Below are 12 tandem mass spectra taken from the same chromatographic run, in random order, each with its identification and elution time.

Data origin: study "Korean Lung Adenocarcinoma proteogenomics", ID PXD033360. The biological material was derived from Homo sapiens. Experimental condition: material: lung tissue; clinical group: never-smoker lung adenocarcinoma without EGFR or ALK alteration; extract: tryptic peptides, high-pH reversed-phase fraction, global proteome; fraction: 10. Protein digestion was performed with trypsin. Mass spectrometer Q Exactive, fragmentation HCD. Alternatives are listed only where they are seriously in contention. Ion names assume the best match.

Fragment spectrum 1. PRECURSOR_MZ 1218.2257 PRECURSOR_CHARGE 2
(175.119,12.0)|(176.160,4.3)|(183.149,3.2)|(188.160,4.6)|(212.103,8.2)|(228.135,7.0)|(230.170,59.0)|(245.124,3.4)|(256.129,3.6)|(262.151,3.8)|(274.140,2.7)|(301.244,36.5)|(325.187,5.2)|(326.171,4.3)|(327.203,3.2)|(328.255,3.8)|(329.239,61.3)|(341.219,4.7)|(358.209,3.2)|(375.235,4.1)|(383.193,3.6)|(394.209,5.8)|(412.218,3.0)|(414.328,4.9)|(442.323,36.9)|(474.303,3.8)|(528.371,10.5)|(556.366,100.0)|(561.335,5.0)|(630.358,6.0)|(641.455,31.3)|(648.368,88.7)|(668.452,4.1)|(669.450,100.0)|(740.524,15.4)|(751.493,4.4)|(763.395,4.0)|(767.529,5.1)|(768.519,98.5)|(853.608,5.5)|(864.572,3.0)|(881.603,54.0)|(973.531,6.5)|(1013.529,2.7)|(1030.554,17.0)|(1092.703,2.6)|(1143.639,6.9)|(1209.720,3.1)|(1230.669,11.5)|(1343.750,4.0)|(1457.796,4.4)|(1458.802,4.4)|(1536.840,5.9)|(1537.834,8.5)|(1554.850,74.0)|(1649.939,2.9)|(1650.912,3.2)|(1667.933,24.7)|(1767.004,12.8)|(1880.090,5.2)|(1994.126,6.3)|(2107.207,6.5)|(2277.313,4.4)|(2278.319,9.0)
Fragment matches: {"y1 +R": 175.119, "y2 +S": 262.151, "y3 +L": 375.235, "y4 +V": 474.303, "y5 +S": 561.335, "y6 +S": 648.368, "y7 +D": 763.395, "y9 +PI": 973.531, "y10 +G": 1030.554, "y11 +L": 1143.639, "y12 +S": 1230.669, "y13 +L": 1343.750, "y14 +N": 1457.796, "y15 +P": 1554.850, "y16 +L": 1667.933, "y17 +V": 1767.004, "y18 +L": 1880.090, "y19 +N": 1994.126, "y20 +L": 2107.207, "b1 +(+229.16)-V": 329.239, "b2 +L": 442.323, "b3 +N": 556.366, "b4 +L": 669.450, "b5 +V": 768.519, "b6 +L": 881.603, "b8 +PN": 1092.703, "y2-NH3": 245.124, "y3-NH3": 358.209, "y6-H2O": 630.358, "y10-NH3": 1013.529, "y15-H2O": 1536.840, "y15-NH3": 1537.834, "y16-NH3": 1650.912, "b5-NH3": 751.493, "b6-NH3": 864.572, "a1": 301.244, "a2": 414.328, "a3": 528.371, "a4": 641.455, "a5": 740.524, "a6": 853.608, "p-NH3^2+": 1209.720, "internal PN": 212.103, "internal LN": 228.135, "internal SSV-H2O": 256.129, "internal SSV": 274.140, "internal LPN": 325.187, "internal PID": 326.171, "internal NLV": 327.203, "internal LNL": 341.219, "internal GPID": 383.193, "internal PNLS": 412.218, "cleaved tag": 230.170, "y14 M+1": 1458.802}
Best candidate: (+229.16)-VLNLVLPNLSLGPIDSSVLSR (confidence 0.99)
RT (min): 180.7

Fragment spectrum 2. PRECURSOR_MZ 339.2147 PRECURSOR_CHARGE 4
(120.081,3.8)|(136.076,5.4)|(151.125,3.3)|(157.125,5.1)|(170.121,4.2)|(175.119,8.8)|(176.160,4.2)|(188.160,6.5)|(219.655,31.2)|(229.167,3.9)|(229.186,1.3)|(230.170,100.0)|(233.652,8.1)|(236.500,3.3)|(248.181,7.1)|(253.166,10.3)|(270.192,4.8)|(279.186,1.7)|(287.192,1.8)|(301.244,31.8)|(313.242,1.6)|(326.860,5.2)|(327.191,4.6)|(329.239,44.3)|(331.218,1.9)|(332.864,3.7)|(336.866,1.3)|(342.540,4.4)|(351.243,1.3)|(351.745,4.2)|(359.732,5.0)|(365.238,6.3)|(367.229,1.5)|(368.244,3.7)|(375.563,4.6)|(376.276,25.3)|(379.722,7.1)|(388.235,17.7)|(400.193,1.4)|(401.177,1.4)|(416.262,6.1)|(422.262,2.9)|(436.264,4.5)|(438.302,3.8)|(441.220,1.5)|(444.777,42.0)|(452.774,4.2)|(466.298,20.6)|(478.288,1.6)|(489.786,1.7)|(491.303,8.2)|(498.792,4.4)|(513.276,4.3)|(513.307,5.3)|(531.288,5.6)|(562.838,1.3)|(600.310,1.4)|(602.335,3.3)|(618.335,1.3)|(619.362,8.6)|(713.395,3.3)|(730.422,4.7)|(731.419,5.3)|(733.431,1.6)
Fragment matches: {"y1 +K(+229.16)": 376.276, "y2 +D": 491.303, "y3 +Q": 619.362, "y4^2+ +R": 388.235, "y5^2+ +L": 444.777, "y6^2+ +H": 513.307, "y6^3+": 342.540, "b1 +(+229.16)-V": 329.239, "b2 +H": 466.298, "b2^2+": 233.652, "b4^2+ +LR": 368.244, "b6^2+ +QD": 489.786, "b6^3+": 326.860, "y3-NH3": 602.335, "y4-NH3^2+": 379.722, "y5-NH3^2+": 436.264, "b4-NH3^2+": 359.732, "a1": 301.244, "a2": 438.302, "internal LR": 270.192, "internal RQD": 400.193, "internal LRQD": 513.276, "cleaved tag": 230.170}
Best candidate: (+229.16)-VHLRQDK(+229.16) (confidence 0.99)
RT (min): 79.5

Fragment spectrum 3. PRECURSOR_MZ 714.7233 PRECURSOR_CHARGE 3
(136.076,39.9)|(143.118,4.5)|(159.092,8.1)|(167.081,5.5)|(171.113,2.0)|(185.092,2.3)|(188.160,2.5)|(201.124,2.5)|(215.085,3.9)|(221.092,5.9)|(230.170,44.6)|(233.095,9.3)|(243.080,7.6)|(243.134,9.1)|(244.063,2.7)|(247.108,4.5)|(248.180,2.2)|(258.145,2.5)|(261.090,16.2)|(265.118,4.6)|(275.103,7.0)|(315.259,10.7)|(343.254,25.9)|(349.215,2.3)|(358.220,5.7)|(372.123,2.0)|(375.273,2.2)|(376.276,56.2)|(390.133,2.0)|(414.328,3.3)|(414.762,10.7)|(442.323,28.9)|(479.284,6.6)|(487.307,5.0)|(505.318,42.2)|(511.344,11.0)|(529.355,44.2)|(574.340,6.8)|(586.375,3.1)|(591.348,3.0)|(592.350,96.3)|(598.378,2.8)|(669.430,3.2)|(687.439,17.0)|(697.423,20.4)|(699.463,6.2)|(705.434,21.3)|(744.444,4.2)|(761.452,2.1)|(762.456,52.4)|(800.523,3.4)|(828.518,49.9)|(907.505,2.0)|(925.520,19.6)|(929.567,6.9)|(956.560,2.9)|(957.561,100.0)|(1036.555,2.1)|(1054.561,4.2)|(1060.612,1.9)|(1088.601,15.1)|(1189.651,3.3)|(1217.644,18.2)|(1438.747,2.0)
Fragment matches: {"y1 +K(+229.16)": 376.276, "y2 +E": 505.318, "y3 +S": 592.350, "y4 +L": 705.434, "y5 +G": 762.456, "y6 +Y": 925.520, "y7 +E": 1054.561, "b1 +(+229.16)-I": 343.254, "b2 +V": 442.323, "b3 +S": 529.355, "b5 +WL": 828.518, "b6 +E": 957.561, "b7 +M": 1088.601, "b8 +E": 1217.644, "y2-H2O": 487.307, "y3-H2O": 574.340, "y5-H2O": 744.444, "y6-H2O": 907.505, "y7-H2O": 1036.555, "b3-H2O": 511.344, "b4-H2O": 697.423, "a1": 315.259, "a2": 414.328, "a5": 800.523, "a6": 929.567, "a7": 1060.612, "a8": 1189.651, "internal GL-CO": 143.118, "internal GL": 171.113, "internal LS": 201.124, "internal YG": 221.092, "internal EM-CO": 233.095, "internal EM-H2O": 243.080, "internal LE": 243.134, "internal GLS": 258.145, "internal EM": 261.090, "internal EME-H2O": 372.123, "internal EME": 390.133, "imm. Y": 136.076, "imm. W": 159.092, "cleaved tag": 230.170}
Best candidate: (+229.16)-IVSWLEMEYGLSEK(+229.16) (confidence 0.99)
RT (min): 179.5

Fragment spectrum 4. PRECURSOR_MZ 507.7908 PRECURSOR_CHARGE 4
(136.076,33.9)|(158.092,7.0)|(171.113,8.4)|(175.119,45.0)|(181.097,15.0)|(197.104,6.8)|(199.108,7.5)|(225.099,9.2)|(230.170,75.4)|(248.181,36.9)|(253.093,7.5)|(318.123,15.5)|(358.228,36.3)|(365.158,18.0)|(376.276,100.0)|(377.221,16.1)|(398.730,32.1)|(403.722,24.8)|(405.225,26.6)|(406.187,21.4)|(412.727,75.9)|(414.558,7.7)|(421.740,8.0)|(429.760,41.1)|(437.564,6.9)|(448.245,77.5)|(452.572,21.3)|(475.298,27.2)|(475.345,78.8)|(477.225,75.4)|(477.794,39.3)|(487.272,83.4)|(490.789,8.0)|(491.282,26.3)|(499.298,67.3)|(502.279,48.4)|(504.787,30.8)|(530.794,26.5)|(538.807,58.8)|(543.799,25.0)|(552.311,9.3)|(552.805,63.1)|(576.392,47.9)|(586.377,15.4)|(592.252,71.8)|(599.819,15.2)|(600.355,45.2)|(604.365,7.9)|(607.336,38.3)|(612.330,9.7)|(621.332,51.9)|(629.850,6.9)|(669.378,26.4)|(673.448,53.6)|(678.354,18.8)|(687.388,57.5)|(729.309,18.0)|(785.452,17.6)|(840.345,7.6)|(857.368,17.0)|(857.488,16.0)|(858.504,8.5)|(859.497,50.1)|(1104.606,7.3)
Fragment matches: {"y1 +K(+229.16)": 376.276, "y2 +V": 475.345, "y3 +T": 576.392, "y4 +P": 673.448, "b2 +(+229.16)-NF": 491.282, "b3 +I": 604.365, "b6^2+ +RNE": 502.279, "b7 +T": 1104.606, "b7^2+": 552.805, "b8^2+ +H": 621.332, "b8^3+": 414.558, "b9^2+ +N": 678.354, "b9^3+": 452.572, "y7-NH3^2+": 504.787, "b5-NH3": 857.488, "b7-H2O^2+": 543.799, "b8-H2O^2+": 612.330, "cleaved tag": 230.170}
Best candidate: (+229.16)-NFIRNETHNPTVK(+229.16) (confidence 0.99)
RT (min): 98.6

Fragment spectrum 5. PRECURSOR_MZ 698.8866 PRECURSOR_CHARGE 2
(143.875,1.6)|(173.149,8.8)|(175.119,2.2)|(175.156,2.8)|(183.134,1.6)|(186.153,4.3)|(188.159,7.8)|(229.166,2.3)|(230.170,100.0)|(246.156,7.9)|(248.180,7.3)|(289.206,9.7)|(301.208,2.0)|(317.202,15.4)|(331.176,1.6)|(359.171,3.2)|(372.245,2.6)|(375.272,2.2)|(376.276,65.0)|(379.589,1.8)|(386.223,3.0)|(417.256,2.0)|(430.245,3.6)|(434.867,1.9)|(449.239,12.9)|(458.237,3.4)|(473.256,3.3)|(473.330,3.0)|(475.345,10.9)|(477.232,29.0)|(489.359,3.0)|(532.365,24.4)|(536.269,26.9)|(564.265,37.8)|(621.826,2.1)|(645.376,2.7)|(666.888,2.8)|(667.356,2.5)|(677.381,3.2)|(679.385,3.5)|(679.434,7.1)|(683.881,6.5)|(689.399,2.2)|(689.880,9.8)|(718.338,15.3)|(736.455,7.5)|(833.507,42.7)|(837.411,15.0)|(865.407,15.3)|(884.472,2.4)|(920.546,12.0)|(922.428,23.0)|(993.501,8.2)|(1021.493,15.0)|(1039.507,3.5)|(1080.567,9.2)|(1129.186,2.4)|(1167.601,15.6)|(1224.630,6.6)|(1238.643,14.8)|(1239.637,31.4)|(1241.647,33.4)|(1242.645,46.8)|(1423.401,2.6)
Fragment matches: {"y1 +K(+229.16)": 376.276, "y2 +V": 475.345, "y3 +G": 532.365, "y4 +F": 679.434, "y5 +G": 736.455, "y6 +P": 833.507, "y6^2+": 417.256, "y7 +S": 920.546, "y8 +C(+57.02)": 1080.567, "b1 +(+229.16)-S": 317.202, "b2 +C(+57.02)": 477.232, "b3 +S": 564.265, "b5 +PG": 718.338, "b6 +F": 865.407, "b7 +G": 922.428, "b8 +V": 1021.493, "a1": 289.206, "a2": 449.239, "a3": 536.269, "a6": 837.411, "a8": 993.501, "p-H2O^2+": 689.880, "internal PGFG": 359.171, "internal PGFGV": 458.237, "cleaved tag": 230.170}
Best candidate: (+229.16)-SC(+57.02)SPGFGVK(+229.16) (confidence 0.99)
RT (min): 117.8

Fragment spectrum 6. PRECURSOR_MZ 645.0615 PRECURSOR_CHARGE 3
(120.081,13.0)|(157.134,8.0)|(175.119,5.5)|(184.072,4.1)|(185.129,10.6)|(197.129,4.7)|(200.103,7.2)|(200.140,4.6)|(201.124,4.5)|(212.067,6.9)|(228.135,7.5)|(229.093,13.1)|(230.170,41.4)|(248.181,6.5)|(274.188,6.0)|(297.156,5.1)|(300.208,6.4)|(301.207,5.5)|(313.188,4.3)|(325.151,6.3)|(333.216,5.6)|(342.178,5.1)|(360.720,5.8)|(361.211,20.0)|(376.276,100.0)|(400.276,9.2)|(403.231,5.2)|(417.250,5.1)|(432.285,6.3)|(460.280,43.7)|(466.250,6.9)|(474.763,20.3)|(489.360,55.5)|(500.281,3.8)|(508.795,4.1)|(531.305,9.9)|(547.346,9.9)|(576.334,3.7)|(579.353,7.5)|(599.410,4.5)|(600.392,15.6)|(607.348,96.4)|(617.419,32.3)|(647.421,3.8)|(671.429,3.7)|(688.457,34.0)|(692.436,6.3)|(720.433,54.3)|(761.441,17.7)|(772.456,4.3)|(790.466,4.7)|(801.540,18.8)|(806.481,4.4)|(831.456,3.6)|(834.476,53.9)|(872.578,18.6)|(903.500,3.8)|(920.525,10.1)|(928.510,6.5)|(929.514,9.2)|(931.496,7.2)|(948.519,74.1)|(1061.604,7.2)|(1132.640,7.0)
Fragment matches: {"y1 +K(+229.16)": 376.276, "y2 +I": 489.360, "y3 +Q": 617.419, "y4 +A": 688.457, "y5 +L": 801.540, "y6 +A": 872.578, "b1 +(+229.16)-M": 361.211, "b2 +V": 460.280, "b3 +F": 607.348, "b4 +I": 720.433, "b5 +N": 834.476, "b6 +N": 948.519, "b7 +I": 1061.604, "b8 +A": 1132.640, "y3-H2O": 599.410, "y3-NH3": 600.392, "y4-NH3": 671.429, "b6-NH3": 931.496, "a1": 333.216, "a2": 432.285, "a3": 579.353, "a4": 692.436, "a5": 806.481, "a6": 920.525, "internal IA-CO": 157.134, "internal IA": 185.129, "internal AQ": 200.103, "internal IN-CO": 200.140, "internal IN": 228.135, "internal NN": 229.093, "internal LAQ": 313.188, "internal INN": 342.178, "imm. F": 120.081, "cleaved tag": 230.170}
Best candidate: (+229.16)-MVFINNIALAQIK(+229.16) (confidence 0.99)
Likely interfering peptide: (+229.16)-AVFVDLEPTVIDEVR [z=3] - y1 175.119, y2 274.188, b2 400.276, y3 403.231, b3 547.346, b5 761.441, y7 831.456, y8 928.510
RT (min): 172.0

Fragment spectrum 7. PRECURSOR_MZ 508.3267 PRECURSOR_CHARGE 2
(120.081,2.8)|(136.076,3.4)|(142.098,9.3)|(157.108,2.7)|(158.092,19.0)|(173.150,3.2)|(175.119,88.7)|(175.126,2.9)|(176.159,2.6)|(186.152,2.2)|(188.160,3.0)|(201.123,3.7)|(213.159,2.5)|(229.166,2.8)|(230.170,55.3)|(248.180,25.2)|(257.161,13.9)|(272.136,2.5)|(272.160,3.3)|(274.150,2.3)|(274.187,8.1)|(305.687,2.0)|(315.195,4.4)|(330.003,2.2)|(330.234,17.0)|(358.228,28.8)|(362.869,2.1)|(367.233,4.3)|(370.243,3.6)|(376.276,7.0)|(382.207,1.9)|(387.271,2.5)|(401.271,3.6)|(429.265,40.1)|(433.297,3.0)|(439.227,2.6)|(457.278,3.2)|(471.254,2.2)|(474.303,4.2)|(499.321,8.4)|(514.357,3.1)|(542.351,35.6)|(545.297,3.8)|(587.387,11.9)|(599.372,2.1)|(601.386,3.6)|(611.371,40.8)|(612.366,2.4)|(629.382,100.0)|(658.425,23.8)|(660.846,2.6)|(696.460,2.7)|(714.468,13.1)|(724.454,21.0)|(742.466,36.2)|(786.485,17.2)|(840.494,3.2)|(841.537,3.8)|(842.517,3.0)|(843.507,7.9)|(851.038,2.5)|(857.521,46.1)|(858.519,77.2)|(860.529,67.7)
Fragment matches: {"y1 +R": 175.119, "y2 +V": 274.187, "y3 +L": 387.271, "y4 +S": 474.303, "y5 +L": 587.387, "y6 +A": 658.425, "b1 +(+229.16)-Q": 358.228, "b2 +A": 429.265, "b3 +L": 542.351, "b4 +S": 629.382, "b5 +L": 742.466, "b6 +V": 841.537, "y1-H2O": 157.108, "y1-NH3": 158.092, "y2-NH3": 257.161, "y3-NH3": 370.243, "y4-NH3": 457.278, "b4-H2O": 611.371, "b5-H2O": 724.454, "a1": 330.234, "a2": 401.271, "a3": 514.357, "a4": 601.386, "a5": 714.468, "p-H2O^2+": 499.321, "internal LS": 201.123, "internal LV": 213.159, "internal ALS": 272.160, "cleaved tag": 230.170}
Best candidate: (+229.16)-QALSLVR (confidence 0.99)
RT (min): 120.3

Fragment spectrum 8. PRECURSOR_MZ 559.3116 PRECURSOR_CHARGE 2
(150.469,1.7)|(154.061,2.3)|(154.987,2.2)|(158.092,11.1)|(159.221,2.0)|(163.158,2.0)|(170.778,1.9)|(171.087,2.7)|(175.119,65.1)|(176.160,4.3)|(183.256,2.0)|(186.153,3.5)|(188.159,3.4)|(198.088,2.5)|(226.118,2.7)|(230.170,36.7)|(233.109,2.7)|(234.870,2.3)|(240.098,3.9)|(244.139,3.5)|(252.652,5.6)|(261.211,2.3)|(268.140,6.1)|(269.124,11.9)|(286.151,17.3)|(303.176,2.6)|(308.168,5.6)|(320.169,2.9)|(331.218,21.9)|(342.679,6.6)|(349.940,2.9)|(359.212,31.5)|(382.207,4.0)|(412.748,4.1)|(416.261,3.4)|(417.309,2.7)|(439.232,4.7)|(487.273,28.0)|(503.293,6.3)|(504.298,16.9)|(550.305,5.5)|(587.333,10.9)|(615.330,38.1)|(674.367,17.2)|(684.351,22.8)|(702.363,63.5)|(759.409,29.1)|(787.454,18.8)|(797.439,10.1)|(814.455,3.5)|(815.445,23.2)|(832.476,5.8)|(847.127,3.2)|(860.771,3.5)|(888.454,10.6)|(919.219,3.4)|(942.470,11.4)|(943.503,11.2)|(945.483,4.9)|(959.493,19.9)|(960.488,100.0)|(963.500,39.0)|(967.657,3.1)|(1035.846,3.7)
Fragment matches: {"y1 +R": 175.119, "y2 +Q": 303.176, "y3 +L": 416.261, "y4 +S": 503.293, "y6 +QQ": 759.409, "b1 +(+229.16)-E": 359.212, "b2 +Q": 487.273, "b3 +Q": 615.330, "b4 +S": 702.363, "b5 +L": 815.445, "b6 +Q": 943.503, "y1-NH3": 158.092, "y2-NH3": 286.151, "b4-H2O": 684.351, "b5-H2O": 797.439, "a1": 331.218, "a3": 587.333, "a4": 674.367, "a5": 787.454, "p-H2O^2+": 550.305, "cleaved tag": 230.170}
Best candidate: (+229.16)-EQQSLQR (confidence 0.99)
RT (min): 74.4

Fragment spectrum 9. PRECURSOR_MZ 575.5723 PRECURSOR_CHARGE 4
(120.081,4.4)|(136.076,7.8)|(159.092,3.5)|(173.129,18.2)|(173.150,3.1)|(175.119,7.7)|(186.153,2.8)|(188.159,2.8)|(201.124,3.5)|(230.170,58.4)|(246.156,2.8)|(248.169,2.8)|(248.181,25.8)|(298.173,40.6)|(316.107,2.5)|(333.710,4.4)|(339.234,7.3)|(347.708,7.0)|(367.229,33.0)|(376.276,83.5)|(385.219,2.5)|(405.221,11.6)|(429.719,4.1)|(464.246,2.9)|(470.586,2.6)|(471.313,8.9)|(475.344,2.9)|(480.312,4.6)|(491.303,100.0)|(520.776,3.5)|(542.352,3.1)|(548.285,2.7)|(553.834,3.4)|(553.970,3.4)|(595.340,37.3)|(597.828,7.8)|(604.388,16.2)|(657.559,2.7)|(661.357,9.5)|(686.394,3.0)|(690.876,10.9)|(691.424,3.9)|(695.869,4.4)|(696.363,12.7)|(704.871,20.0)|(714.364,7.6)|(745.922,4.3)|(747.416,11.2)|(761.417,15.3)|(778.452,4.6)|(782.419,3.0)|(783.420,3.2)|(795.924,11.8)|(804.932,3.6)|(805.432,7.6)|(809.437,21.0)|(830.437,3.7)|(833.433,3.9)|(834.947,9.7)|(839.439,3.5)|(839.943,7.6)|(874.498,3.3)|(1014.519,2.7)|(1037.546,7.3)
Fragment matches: {"y1 +K(+229.16)": 376.276, "y2 +D": 491.303, "y2^2+": 246.156, "y3 +I": 604.388, "y4 +S": 691.424, "y5 +S": 778.452, "y11^2+": 745.922, "b1 +(+229.16)-H": 367.229, "b2 +L": 480.312, "b3 +D": 595.340, "b3^2+": 298.173, "b4^2+ +V": 347.708, "b5 +D": 809.437, "b5^2+": 405.221, "b7 +LD": 1037.546, "b9^2+ +RQ": 661.357, "b10^2+ +S": 704.871, "b11^2+ +L": 761.417, "b12^2+ +S": 804.932, "b10-H2O^2+": 695.869, "b10-NH3^2+": 696.363, "b12-H2O^2+": 795.924, "b13-H2O^2+": 839.439, "a1": 339.234, "internal SL-CO": 173.129, "internal SL": 201.124, "internal LDR": 385.219, "cleaved tag": 230.170}
Best candidate: (+229.16)-HLDVDLDRQSLSSIDK(+229.16) (confidence 0.99)
RT (min): 135.9

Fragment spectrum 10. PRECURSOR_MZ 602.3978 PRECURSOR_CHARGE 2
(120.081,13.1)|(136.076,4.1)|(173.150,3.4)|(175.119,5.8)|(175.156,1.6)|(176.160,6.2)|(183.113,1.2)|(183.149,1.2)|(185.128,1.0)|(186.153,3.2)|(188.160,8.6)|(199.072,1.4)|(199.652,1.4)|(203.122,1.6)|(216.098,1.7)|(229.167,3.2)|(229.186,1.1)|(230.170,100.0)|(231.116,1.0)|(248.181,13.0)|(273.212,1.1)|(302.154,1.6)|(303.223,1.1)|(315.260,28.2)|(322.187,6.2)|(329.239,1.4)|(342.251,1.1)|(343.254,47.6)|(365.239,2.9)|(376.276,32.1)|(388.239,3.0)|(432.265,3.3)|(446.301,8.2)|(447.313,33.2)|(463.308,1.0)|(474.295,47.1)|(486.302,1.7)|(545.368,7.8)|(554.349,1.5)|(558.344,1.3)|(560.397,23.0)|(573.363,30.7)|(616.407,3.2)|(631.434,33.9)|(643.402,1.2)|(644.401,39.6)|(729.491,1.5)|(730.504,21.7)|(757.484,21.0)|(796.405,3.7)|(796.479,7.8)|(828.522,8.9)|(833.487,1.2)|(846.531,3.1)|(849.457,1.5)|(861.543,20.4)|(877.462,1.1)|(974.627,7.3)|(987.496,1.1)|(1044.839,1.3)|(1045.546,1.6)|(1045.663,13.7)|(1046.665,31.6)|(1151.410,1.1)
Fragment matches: {"y1 +K(+229.16)": 376.276, "y2 +A": 447.313, "y3 +L": 560.397, "y4 +A": 631.434, "y5 +V": 730.504, "y6 +M": 861.543, "b1 +(+229.16)-L": 343.254, "b2 +M": 474.295, "b3 +V": 573.363, "b4 +A": 644.401, "b5 +L": 757.484, "b6 +A": 828.522, "a1": 315.260, "a2": 446.301, "a3": 545.368, "a4": 616.407, "a5": 729.491, "internal AL": 185.128, "internal MV-CO": 203.122, "internal MV": 231.116, "internal MVA": 302.154, "cleaved tag": 230.170}
Best candidate: (+229.16)-LMVALAK(+229.16) (confidence 0.99)
RT (min): 154.7

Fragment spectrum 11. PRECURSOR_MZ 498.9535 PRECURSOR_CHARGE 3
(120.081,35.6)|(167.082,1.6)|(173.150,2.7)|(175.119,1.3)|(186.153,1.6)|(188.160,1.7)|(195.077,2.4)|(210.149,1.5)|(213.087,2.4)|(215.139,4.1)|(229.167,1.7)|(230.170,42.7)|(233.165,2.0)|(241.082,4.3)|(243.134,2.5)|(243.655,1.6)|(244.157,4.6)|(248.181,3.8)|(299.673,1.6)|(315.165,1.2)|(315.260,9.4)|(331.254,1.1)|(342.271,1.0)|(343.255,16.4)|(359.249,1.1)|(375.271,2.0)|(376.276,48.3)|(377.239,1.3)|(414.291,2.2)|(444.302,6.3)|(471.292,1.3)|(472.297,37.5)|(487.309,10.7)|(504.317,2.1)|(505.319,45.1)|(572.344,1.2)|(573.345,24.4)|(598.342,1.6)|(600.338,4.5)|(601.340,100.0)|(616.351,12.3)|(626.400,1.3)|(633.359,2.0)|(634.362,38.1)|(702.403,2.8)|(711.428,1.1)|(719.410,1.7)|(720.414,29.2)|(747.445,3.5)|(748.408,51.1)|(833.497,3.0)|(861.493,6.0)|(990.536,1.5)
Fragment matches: {"y1 +K(+229.16)": 376.276, "y2 +E": 505.319, "y3 +E": 634.362, "y4 +L": 747.445, "b1 +(+229.16)-I": 343.255, "b2 +E": 472.297, "b3 +E": 601.340, "b4 +F": 748.408, "b5 +L": 861.493, "b6 +E": 990.536, "y1-NH3": 359.249, "y2-H2O": 487.309, "y2-H2O^2+": 244.157, "y3-H2O": 616.351, "a1": 315.260, "a2": 444.302, "a3": 573.345, "a4": 720.414, "a5": 833.497, "internal LE-CO": 215.139, "internal LE": 243.134, "imm. F": 120.081, "cleaved tag": 230.170}
Best candidate: (+229.16)-IEEFLEEK(+229.16) (confidence 0.99)
RT (min): 161.9

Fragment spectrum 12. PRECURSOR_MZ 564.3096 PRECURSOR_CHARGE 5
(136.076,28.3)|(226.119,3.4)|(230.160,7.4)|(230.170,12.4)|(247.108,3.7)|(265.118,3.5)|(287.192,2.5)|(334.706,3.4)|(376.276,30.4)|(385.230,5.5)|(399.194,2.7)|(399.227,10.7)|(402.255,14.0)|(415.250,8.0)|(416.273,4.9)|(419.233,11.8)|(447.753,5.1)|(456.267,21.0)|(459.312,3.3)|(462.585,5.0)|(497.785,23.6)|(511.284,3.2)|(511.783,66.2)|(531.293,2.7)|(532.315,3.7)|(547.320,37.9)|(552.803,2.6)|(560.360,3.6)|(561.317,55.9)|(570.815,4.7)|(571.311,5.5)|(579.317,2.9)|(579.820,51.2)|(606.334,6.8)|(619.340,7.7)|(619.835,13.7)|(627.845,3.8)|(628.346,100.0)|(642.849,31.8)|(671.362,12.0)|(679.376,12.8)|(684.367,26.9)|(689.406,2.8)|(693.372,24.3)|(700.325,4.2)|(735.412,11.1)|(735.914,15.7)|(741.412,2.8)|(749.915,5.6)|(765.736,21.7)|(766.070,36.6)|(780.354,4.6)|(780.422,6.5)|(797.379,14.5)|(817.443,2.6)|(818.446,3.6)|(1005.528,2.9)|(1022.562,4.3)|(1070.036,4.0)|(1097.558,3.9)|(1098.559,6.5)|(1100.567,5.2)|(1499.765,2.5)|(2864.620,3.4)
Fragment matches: {"y1 +K(+229.16)": 376.276, "b1 +(+229.16)-G": 287.192, "b2 +Q": 415.250, "b4^2+ +PR": 334.706, "b5^2+ +E": 399.227, "b6^2+ +P": 447.753, "b7 +Q": 1022.562, "b7^2+": 511.783, "b8^2+ +V": 561.317, "b9^2+ +Y": 642.849, "b10^2+ +T": 693.372, "b11^2+ +L": 749.915, "y2-H2O": 459.312, "y2-H2O^2+": 230.160, "y3-CH4SO": 560.360, "y4-CH4SO": 689.406, "y5-CH4SO": 818.446, "b5-NH3": 780.422, "b7-NH3": 1005.528, "b8-NH3^2+": 552.803, "b10-H2O^2+": 684.367, "imm. Y": 136.076, "cleaved tag": 230.170}
Best candidate: (+229.16)-GQPREPQVYTLPPSREEM(+15.99)TK(+229.16) (confidence 0.90)
RT (min): 96.4